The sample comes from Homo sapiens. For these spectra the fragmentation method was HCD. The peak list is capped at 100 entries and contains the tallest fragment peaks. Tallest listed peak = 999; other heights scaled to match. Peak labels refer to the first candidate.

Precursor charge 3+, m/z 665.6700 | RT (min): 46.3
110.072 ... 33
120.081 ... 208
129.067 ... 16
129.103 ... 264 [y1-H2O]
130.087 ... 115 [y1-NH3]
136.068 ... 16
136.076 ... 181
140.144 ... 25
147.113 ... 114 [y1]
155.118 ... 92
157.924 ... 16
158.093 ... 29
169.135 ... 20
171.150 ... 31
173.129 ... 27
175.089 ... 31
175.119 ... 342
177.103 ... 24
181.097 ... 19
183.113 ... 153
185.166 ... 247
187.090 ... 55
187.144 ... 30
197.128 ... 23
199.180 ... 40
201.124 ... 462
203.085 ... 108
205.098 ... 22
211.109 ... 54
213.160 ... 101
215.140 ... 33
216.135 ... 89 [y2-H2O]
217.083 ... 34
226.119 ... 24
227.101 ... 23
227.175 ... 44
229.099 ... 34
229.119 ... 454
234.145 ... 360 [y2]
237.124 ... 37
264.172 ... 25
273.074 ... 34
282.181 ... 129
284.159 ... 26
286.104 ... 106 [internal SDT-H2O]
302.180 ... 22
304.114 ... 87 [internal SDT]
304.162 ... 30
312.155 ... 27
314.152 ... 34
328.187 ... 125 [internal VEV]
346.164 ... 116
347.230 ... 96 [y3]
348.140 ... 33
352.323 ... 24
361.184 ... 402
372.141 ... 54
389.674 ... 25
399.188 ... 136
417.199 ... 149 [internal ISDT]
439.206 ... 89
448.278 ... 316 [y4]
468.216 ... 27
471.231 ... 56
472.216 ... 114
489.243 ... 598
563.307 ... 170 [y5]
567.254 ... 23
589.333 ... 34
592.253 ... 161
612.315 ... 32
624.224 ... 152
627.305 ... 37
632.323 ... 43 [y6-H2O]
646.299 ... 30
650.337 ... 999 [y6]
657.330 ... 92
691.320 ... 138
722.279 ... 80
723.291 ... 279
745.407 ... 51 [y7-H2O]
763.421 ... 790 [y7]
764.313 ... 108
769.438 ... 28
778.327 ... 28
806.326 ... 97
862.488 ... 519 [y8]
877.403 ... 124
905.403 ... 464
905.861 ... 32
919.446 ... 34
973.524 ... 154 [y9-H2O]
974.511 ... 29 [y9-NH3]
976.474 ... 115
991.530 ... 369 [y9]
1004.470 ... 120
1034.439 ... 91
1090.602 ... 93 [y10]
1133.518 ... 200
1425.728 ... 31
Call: [Carbamyl]-TEVMKC[Carbamidomethyl]IVEVISDTLSK, probability 85%
Modifications: carbamylation on the N-terminus and carbamidomethylation on C6
Formula: C84H147N21O30S2
Precursor error: -9.1 ppm
Explained intensity: 40%
From protein: Chromogranin-A (CHGA, P10645)
Position in protein: 30-46
Measured neutral mass: 1993.988 Da